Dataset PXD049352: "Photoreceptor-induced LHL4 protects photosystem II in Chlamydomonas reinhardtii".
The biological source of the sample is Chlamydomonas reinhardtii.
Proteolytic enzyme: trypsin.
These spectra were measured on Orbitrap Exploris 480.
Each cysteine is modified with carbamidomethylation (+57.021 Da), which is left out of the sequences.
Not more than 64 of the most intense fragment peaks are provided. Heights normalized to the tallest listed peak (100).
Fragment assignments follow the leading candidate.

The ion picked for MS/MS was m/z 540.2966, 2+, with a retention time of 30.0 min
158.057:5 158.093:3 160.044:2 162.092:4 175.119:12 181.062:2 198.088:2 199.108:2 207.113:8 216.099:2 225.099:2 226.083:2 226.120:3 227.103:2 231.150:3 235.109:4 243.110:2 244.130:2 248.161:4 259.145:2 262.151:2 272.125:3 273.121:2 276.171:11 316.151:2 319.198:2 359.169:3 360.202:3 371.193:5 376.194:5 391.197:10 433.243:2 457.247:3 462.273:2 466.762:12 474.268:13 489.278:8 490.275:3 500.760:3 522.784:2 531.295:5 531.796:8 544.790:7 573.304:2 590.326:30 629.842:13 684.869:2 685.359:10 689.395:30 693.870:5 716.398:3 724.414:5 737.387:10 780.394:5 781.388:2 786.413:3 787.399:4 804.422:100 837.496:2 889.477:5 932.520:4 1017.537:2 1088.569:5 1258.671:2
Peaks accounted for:
175.119,y1
262.151,y2
376.194,y3
489.278,y4
590.326,y5
689.395,y6
804.422,y7
932.520,y8
466.762,y8++
276.171,b2
391.197,b3
158.093,y1-NH3
359.169,y3-NH3
786.413,y7-H2O
787.399,y7-NH3
259.145,b2-NH3
573.304,b5-H2O
531.295,precursor-H2O++
244.130,internal KD
316.151,internal DVT
Sequence: FKDVTINSR
Est. probability: 0.99
Modifications: none
Calculated monoisotopic mass: 1078.5771 Da
From protein: Photosystem II stability/assembly factor (CHLRE_06g273700v5, A0A2K3DNI1)
Location: 320-328
Measured neutral mass: 1078.579 Da